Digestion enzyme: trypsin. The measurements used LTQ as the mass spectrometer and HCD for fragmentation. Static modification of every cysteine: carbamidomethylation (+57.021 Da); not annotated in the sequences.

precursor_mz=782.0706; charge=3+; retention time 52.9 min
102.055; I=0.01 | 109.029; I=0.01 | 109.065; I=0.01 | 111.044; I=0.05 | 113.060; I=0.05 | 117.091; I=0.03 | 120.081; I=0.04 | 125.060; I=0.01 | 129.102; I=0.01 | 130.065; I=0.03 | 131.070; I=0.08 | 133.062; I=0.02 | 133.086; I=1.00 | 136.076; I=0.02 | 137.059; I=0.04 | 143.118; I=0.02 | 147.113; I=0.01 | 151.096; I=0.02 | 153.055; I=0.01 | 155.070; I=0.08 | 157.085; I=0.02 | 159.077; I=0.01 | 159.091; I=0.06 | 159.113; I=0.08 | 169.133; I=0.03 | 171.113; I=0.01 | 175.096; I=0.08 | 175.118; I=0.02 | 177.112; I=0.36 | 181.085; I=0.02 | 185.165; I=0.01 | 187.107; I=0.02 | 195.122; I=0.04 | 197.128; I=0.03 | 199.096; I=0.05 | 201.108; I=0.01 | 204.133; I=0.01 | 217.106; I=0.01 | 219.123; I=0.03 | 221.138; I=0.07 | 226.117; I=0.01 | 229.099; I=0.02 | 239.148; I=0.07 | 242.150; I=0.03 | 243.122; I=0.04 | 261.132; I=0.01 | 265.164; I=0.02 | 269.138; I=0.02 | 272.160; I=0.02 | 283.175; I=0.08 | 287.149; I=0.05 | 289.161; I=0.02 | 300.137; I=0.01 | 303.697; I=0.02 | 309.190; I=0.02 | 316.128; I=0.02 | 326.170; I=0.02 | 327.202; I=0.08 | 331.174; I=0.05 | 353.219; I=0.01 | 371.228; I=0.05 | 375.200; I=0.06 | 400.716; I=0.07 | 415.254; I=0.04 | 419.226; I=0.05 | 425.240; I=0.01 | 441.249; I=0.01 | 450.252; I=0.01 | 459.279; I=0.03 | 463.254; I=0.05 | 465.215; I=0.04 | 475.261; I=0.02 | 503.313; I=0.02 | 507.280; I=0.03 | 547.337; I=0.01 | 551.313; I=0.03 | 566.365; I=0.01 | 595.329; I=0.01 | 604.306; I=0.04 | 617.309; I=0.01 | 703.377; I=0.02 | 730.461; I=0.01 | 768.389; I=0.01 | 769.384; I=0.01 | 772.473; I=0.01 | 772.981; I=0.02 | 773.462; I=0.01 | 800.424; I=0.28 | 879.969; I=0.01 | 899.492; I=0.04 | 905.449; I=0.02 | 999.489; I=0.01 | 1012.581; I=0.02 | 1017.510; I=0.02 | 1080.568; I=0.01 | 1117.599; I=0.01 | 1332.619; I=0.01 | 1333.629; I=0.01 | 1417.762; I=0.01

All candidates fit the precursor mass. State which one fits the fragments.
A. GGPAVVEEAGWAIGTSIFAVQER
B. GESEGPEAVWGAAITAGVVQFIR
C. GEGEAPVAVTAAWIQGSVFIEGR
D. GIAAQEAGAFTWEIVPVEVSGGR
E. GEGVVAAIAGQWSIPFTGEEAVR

D (GIAAQEAGAFTWEIVPVEVSGGR).

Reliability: 0.99
What each peak is:
imm(E) 102.055
imm(F) 120.081
a2 143.118
imm(W) 159.091
b2 171.113
y1 175.118
b3 242.150
y3 289.161
y8²⁺ 400.716
b5 441.249
y9²⁺ 450.252
y5 475.261
y6 604.306
y7 703.377
b9 769.384
y8 800.424
y9 899.492
b11-H2O 999.489
y10 1012.581
b11 1017.510
b13 1332.619
b13 iso1 1333.629